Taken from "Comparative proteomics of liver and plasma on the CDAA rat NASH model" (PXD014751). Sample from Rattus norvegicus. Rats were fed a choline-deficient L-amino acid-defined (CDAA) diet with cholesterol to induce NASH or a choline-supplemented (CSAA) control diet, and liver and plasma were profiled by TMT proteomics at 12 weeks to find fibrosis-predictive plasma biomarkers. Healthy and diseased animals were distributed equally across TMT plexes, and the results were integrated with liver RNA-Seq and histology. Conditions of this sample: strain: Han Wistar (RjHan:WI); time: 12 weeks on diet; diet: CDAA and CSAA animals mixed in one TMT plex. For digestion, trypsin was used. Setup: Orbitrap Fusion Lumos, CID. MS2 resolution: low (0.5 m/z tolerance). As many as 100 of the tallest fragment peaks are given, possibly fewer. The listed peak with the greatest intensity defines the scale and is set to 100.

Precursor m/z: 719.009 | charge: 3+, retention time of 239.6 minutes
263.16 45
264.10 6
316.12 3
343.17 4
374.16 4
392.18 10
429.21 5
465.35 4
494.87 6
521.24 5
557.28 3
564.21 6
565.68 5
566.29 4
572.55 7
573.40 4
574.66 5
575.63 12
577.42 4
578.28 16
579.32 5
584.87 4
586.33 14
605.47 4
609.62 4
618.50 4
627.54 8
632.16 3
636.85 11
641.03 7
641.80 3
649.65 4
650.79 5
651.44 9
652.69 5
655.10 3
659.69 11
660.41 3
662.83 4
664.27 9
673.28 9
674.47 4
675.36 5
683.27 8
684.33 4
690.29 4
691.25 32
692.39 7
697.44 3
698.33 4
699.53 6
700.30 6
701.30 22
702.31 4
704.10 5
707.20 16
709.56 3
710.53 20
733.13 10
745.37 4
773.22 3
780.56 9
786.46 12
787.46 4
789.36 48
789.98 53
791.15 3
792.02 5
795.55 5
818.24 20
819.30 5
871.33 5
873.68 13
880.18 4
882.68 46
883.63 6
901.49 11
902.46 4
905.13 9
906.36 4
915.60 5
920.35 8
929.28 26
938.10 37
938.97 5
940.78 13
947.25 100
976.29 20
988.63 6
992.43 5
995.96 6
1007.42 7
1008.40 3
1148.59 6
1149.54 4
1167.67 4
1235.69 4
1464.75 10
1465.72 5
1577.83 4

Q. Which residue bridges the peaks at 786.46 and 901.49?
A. The gap comes to 115.03. The residue that fits is aspartate (D), residue mass 115.03.

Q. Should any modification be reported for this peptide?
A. Yes, the peptide bears a TMT 6/10/11-plex tag on the N-terminus and carbamidomethylation on C8.

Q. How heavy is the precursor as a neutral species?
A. First m/z − 1.00728, then × 3: 2154.005 Da.

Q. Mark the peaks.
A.
947.25	b15^2
789.36	b12^2
882.68	b14^2
263.16	y2
938.10	b15-H2O^2
691.25	y6
818.24	b13^2
578.28	y5
586.33	b3
873.68	b14-H2O^2
786.46	b5
901.49	b6
1464.75	b11
733.13	b11^2
392.18	y3
673.28	y6-H2O or b4
780.56	b12-H2O^2
920.35	y8
692.39	y6 isotope
1007.42	y9
1148.59	b8
988.63	b7
521.24	y4
579.32	y5 isotope
1465.72	b11 isotope
343.17	b1
787.46	b5 isotope
374.16	y3-H2O
1577.83	b12
1235.69	b9
1149.54	b8 isotope
1008.40	y9 isotope

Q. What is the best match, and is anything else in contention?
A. [TMT6plex]-IGWSLDSC[Carbamidomethyl]STQLGEEPF
Confidence: confident, 99%
Lower-ranked matches: none

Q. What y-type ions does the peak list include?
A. y2, y3, y4, y5, y6, y8 and y9.